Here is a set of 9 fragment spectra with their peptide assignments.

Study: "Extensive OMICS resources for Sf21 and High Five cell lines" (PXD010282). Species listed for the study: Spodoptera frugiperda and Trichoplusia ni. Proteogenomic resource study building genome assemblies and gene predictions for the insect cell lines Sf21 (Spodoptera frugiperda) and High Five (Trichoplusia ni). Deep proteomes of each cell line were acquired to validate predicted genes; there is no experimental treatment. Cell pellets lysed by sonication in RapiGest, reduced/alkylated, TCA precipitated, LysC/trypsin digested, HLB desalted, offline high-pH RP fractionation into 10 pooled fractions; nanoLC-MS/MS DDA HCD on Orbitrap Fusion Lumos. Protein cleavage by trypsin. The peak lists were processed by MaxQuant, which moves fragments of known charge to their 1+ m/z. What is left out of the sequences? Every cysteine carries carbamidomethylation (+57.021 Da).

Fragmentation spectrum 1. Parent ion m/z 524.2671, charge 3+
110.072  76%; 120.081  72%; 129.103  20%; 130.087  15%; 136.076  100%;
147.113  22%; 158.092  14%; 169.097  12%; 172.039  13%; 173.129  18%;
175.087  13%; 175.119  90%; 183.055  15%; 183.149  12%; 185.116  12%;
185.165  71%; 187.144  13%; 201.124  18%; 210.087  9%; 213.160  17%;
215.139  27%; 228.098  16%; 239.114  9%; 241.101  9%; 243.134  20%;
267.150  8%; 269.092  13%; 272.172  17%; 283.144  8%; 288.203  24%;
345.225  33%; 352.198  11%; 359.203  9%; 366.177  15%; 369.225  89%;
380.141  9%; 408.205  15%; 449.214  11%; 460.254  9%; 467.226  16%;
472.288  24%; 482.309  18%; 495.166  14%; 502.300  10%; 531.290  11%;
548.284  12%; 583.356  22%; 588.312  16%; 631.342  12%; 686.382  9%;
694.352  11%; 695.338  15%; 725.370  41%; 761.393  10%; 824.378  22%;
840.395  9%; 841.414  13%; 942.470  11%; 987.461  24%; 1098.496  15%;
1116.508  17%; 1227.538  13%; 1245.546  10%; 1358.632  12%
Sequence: VILEEFDHQDGLR, 0.99
PTMs: none | Error: +0.5 ppm | Order taken from the database: V1-I2
Ions assigned: 175.119 y1+; 110.072 imm(H); 120.081 imm(F); 185.165 a2+; 725.370 y6+; 345.225 y3+; 215.139 internal-LE-CO; 288.203 y2+; 987.461 y8+; 243.134 internal-LE; 213.160 b2+; 1116.508 y9+; 588.312 y5+; 1098.496 y9-H2O+; 158.092 y1-NH3+; 1227.538 y10-H2O+; 1358.632 y11+; 1245.546 y10+; 460.254 y4+; 840.395 y7+

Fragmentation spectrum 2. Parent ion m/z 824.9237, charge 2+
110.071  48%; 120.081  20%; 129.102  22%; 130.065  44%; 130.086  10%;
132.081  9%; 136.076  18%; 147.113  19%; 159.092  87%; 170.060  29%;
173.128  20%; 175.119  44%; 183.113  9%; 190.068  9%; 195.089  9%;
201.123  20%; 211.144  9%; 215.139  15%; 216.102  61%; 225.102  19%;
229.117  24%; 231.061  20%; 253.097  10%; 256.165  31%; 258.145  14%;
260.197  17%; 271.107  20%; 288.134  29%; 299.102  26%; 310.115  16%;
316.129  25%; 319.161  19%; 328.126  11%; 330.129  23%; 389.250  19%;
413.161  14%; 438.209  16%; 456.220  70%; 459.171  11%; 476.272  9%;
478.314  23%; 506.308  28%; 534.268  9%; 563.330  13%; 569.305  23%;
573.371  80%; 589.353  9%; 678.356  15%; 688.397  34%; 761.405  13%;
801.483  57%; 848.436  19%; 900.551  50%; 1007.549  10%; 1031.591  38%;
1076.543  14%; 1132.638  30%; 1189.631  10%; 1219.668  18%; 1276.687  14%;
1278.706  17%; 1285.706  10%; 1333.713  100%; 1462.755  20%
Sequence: WEGGSTMVLDAITLR, 0.99
PTMs: none | Error: +2.3 ppm | Order taken from the database: A11-I12, T13-L14
Ions assigned: 1333.713 y13+; 159.092 imm(W); 573.371 y5+; 801.483 y7+; 900.551 y8+; 175.119 y1+; 1031.591 y9+; 688.397 y6+; 1132.638 y10+; 288.134 a2+; 316.129 b2+; 229.117 internal-LD; 1462.755 y14+; 201.123 internal-LD-CO; 389.250 y3+; 1219.668 y11+; 215.139 internal-IT; 1276.687 y12+

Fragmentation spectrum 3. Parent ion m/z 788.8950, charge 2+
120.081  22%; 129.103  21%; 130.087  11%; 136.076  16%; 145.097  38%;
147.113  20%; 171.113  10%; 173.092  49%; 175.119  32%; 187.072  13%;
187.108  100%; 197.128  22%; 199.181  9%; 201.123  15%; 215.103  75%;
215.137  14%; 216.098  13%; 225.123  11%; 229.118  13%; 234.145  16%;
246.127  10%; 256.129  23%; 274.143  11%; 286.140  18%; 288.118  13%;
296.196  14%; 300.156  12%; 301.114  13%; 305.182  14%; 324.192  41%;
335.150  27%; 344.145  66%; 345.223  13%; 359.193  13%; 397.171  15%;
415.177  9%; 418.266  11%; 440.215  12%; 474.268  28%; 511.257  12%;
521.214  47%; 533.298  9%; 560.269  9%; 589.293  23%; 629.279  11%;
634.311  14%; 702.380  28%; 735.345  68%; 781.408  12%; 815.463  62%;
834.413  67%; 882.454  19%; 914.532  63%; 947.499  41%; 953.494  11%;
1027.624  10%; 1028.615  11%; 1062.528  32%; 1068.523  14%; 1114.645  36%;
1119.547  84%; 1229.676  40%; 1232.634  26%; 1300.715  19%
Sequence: (-17.03)-QIVANDATFTDLASK, 0.90
PTMs: cyclisation to pyroglutamate on the N-terminus | Error: -1.7 ppm | Order taken from the database: Q1-I2, A4-N5, F9-T10
Ions assigned: 324.192 b3+; 120.081 imm(F); 197.128 a2+; 129.103 y1-H2O+; 147.113 y1+; 882.454 y8+; 234.145 y2+; 1068.523 y10+; 305.182 y3+; 296.196 a3+; 781.408 y7+; 130.087 y1-NH3+; 225.123 b2+; 418.266 y4+; 953.494 y9+; 533.298 y5+
Probably mixed in: DVELGDIVTIGECR (2+, m/z 788.39): 175.119 y1+; 215.103 b2+; 335.150 y2+; 344.145 b3+; 521.214 y4+; 629.279 b6+; 735.345 y6+; 834.413 y7+; 947.499 y8+; 1062.528 y9+; 1119.547 y10+; 1232.634 y11+

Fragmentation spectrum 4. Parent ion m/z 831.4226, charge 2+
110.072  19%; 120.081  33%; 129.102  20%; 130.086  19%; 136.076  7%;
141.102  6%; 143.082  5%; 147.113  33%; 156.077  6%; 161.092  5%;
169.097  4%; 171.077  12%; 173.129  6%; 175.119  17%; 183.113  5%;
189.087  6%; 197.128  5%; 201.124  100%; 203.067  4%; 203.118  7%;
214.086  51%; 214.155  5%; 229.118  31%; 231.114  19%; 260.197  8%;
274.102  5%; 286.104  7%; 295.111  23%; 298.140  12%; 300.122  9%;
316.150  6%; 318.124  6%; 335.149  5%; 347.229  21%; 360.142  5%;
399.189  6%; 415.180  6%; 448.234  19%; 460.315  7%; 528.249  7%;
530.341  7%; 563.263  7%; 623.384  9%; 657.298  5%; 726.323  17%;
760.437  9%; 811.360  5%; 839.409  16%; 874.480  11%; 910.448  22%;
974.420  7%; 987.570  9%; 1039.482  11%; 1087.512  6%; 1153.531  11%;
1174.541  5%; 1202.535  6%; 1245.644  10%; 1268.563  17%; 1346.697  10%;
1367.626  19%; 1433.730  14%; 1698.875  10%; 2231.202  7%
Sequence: DISTEELNHYISIK, 0.99
PTMs: none | Error: -0.1 ppm | Order taken from the database: D1-I2
Ions assigned: 201.124 a2+; 147.113 y1+; 229.118 b2+; 347.229 y3+; 129.102 y1-H2O+; 110.072 imm(H); 130.086 y1-NH3+; 1433.730 y12+; 171.077 internal-ST-H2O; 298.140 b3-H2O+; 874.480 y7+; 1039.482 b9+; 1245.644 y10+; 1346.697 y11+; 987.570 y8+; 623.384 y5+; 760.437 y6+; 260.197 y2+; 460.315 y4+; 136.076 imm(Y); 189.087 internal-ST; 316.150 b3+; 399.189 b4-H2O+; 1202.535 b10+; 161.092 internal-ST-CO; 1174.541 a10+; 360.142 internal-TEE

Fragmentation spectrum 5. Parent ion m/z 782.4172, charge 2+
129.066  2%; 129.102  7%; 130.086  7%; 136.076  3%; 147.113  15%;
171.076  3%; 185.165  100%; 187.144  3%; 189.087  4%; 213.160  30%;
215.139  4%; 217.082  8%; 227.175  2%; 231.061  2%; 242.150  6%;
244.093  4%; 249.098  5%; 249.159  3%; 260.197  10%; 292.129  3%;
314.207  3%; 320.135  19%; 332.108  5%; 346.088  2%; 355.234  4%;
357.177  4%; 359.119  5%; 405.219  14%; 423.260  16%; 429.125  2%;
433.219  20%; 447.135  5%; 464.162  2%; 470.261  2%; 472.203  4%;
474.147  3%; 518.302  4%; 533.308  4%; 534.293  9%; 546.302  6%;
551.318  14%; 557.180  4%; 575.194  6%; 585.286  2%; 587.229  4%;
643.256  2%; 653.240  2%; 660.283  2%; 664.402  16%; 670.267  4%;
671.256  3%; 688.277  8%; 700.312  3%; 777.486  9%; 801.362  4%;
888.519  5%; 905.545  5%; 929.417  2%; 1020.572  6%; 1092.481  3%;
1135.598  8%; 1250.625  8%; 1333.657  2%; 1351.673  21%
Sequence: VITDDDQLLQYLK, 0.99
PTMs: none | Error: +0.4 ppm | Order taken from the database: V1-I2
Ions assigned: 185.165 a2+; 213.160 b2+; 1351.673 y11+; 664.402 y5+; 423.260 y3+; 147.113 y1+; 551.318 y4+; 260.197 y2+; 777.486 y6+; 534.293 y4-NH3+; 1250.625 y10+; 1135.598 y9+; 217.082 internal-TD; 130.086 y1-NH3+; 129.102 y1-H2O+; 242.150 internal-QL; 1020.572 y8+; 905.545 y7+; 332.108 internal-TDD; 888.519 y7-NH3+; 447.135 internal-TDDD; 359.119 internal-DDQ; 215.139 internal-IT; 189.087 internal-TD-CO; 533.308 y4-H2O+; 472.203 internal-DDQL; 355.234 internal-QLL; 244.093 internal-DQ; 357.177 internal-DQL; 136.076 imm(Y); 474.147 internal-DDDQ; 187.144 internal-IT-CO; 314.207 b3+; 292.129 internal-QY; 231.061 internal-DD; 1333.657 y11-H2O+; 346.088 internal-DDD; 227.175 internal-LL; 470.261 internal-DQLL

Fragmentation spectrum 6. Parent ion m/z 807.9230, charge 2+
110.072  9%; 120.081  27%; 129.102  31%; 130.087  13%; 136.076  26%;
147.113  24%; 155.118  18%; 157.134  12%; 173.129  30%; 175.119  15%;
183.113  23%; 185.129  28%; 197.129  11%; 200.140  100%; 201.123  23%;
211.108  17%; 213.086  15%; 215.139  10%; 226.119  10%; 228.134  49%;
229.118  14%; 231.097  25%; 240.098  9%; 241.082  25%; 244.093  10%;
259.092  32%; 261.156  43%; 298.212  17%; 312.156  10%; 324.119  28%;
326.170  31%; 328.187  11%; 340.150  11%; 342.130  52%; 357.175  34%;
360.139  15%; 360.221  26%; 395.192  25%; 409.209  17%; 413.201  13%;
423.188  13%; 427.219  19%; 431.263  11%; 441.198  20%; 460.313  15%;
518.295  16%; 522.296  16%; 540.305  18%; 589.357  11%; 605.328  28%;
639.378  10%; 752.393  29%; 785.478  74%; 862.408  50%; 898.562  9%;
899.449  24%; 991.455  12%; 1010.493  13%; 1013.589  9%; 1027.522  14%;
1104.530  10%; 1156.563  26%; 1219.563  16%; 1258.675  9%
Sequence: NLENMDIPVETLVK, 0.99
PTMs: none | Error: -1.2 ppm | Order taken from the database: N1-L2, N4-M5, P8-V9, T11-V13
Ions assigned: 200.140 a2+; 785.478 y7+; 228.134 b2+; 357.175 b3+; 326.170 internal-DIP; 129.102 y1-H2O+; 147.113 y1+; 427.219 internal-PVET; 540.305 internal-PVETL; 211.108 b2-NH3+; 460.313 y4+; 130.087 y1-NH3+; 589.357 y5+; 340.150 b3-NH3+; 898.562 y8+; 1013.589 y9+; 1258.675 y11+

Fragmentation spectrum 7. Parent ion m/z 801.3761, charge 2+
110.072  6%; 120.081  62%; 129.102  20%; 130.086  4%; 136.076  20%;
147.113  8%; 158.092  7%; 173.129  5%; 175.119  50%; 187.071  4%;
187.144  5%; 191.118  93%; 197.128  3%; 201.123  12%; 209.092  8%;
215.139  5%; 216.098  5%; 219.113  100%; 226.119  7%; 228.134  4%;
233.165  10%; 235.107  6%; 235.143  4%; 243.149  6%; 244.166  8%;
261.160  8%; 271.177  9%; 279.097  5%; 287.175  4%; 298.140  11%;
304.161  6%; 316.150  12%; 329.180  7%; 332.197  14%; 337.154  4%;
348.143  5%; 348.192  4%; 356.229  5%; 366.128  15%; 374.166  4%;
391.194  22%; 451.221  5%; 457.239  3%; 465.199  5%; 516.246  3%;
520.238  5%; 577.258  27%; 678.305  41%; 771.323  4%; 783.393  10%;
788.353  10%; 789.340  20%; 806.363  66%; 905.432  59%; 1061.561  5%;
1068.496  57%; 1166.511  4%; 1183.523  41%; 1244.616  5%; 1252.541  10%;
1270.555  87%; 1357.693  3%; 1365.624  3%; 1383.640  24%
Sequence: AFLSDYVQTGESER, 0.99
PTMs: none | Error: +0.5 ppm | Order taken from the database: A1-F2
Ions assigned: 219.113 b2+; 191.118 a2+; 1270.555 y11+; 806.363 y7+; 120.081 imm(F); 905.432 y8+; 1068.496 y9+; 175.119 y1+; 678.305 y6+; 1183.523 y10+; 577.258 y5+; 1383.640 y12+; 391.194 y3+; 789.340 y7-NH3+; 136.076 imm(Y); 366.128 internal-SDY; 332.197 b3+; 201.123 internal-LS; 316.150 internal-LSD; 298.140 internal-LSD-H2O; 1252.541 y11-H2O+; 788.353 y7-H2O+; 233.165 internal-FL-CO; 261.160 internal-FL; 329.180 internal-VQT; 158.092 y1-NH3+; 304.161 y2+; 173.129 internal-LS-CO; 465.199 internal-SDYV; 520.238 y4+; 279.097 internal-DY; 348.192 internal-FLS; 187.071 internal-GE; 374.166 y3-NH3+; 228.134 internal-VQ; 516.246 b5-H2O+; 1365.624 y12-H2O+

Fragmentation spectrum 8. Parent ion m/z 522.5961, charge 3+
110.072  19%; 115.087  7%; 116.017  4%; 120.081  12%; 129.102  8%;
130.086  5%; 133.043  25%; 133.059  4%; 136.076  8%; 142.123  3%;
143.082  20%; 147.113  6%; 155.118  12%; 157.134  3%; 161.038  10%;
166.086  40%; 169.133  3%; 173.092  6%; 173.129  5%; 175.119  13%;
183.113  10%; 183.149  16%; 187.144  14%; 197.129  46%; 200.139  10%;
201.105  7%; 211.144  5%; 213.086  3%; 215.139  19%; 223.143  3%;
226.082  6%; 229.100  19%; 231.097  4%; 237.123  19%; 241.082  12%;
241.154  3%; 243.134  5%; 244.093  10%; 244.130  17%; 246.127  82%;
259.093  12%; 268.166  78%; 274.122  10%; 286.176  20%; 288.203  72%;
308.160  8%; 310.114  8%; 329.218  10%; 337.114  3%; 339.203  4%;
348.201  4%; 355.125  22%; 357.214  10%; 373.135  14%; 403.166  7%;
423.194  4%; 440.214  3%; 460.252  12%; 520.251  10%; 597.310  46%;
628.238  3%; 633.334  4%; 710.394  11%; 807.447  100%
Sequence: CLEENIPIHGDLR, 0.99
PTMs: only the fixed ones | Error: -0.2 ppm | Order taken from the database: C1-L2, E4-I6, G10-D11
Ions assigned: 807.447 y7+; 246.127 a2+; 288.203 y2+; 597.310 y5+; 133.043 a1+; 355.125 internal-EEN-H2O; 215.139 internal-LE-CO; 110.072 imm(H); 183.149 internal-IP-CO; 373.135 internal-EEN; 175.119 y1+; 259.093 internal-EE; 460.252 y4+; 241.082 internal-EE-H2O; 710.394 y6+; 274.122 b2+; 244.093 internal-EN; 520.251 internal-PIHGD; 310.114 internal-HGD; 403.166 b3+; 226.082 internal-EN-H2O; 211.144 internal-IP; 243.134 internal-LE; 633.334 internal-PIHGDL; 231.097 internal-EE-CO; 348.201 internal-PIH; 628.238 b5-H2O+

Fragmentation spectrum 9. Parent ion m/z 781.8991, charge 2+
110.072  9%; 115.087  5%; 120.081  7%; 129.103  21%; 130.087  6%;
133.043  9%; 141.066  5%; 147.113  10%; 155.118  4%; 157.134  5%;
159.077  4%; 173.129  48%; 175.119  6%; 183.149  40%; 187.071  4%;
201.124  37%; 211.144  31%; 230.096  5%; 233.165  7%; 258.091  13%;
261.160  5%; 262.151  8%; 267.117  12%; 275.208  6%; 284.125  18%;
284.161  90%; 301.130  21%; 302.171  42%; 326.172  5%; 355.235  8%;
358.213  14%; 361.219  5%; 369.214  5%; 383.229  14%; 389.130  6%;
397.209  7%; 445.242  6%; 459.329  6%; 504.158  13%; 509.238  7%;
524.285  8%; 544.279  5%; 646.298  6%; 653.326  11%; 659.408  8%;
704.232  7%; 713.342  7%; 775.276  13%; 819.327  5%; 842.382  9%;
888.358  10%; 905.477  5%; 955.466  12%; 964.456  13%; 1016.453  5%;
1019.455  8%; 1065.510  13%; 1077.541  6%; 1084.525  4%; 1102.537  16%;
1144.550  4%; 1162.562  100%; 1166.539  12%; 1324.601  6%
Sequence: SLTVPCMDAEALKK, 0.99
PTMs: only the fixed ones | Error: -0.5 ppm | Order taken from the database: S1-L2, M7-D8, A9-E10, A11-L12
Ions assigned: 1162.562 y10+; 284.161 b3-H2O+; 173.129 a2+; 302.171 b3+; 201.124 b2+; 129.103 y1-H2O+; 383.229 b4-H2O+; 504.158 internal-PCMD; 258.091 internal-PC; 1065.510 y9+; 147.113 y1+; 133.043 imm(C(cam)); 659.408 y6+; 459.329 y4+; 130.087 y1-NH3+; 275.208 y2+; 389.130 internal-PCM; 230.096 internal-PC-CO; 905.477 y8+; 1144.550 y10-H2O+; 159.077 internal-DA-CO; 187.071 internal-DA